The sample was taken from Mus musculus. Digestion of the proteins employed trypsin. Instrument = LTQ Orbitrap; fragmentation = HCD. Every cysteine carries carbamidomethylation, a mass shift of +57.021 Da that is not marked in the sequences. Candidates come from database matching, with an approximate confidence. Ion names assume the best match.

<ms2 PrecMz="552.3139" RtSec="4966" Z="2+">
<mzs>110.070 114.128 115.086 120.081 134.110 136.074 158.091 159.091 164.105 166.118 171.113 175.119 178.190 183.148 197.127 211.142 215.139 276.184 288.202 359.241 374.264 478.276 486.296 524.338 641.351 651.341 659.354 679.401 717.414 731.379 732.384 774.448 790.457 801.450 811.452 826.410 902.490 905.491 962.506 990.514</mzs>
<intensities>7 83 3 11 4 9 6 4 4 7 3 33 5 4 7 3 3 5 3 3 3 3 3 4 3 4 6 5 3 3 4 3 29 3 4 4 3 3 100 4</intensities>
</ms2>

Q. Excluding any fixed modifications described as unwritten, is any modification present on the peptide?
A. Yes. Present: dimethylation on the N-terminus.

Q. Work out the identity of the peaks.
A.
- 175.12: y1 +R
- 478.28: y4 +FVG
- 790.46: y7 +LQA
- 905.49: y8 +D
- 962.51: y9 +G
- 158.09: y1-NH3
- 114.13: a1
- 120.08: Imm-F

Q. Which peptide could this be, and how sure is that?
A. (+28.03)-IGDLQAFVGR - 0.90

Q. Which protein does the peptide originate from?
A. Amino acid transporter heavy chain SLC3A2 (Slc3a2, P10852), residues 120 to 129.

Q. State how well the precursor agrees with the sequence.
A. Calculation gives m/z 552.3140, hence an error of -0.2 ppm.